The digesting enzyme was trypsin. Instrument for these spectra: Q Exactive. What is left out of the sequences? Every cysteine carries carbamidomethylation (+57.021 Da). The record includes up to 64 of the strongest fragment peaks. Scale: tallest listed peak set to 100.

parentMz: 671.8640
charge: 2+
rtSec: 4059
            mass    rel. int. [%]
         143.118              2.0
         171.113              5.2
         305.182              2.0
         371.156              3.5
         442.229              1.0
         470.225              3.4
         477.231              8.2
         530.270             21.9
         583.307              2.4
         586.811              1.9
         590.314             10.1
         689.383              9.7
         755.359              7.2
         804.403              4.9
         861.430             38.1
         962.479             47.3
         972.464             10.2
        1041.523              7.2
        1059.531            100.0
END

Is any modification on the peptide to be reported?
No, nothing to report.

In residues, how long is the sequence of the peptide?
14 residues long.

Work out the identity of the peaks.
305.182 y3 +SAK, 477.231 y5 +GD, 590.314 y6 +I, 689.383 y7 +V, 804.403 y8 +D, 861.430 y9 +G, 962.479 y10 +T, 1059.531 y11 +P, 530.270 y11^2+, 586.811 y12^2+ +L, 171.113 b2 +AV, 1041.523 y11-H2O, 143.118 a2, 371.156 int PTGD, 470.225 int PTGDV, 583.307 int PTGDVI

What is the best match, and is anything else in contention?
AVLPTGDVIGDSAK 99%

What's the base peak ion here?
The peak at m/z 1059.531 is the ion y11, which here means the last 11 residues (PTGDVIGDSAK), charge 1+.

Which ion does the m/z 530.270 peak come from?
Peak at m/z 530.270, assigned y11^2+: the last 11 residues (PTGDVIGDSAK), charge 2+.

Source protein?
Alpha-2-macroglobulin (A2M, P01023), residues 544 to 557.

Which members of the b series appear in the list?
b2.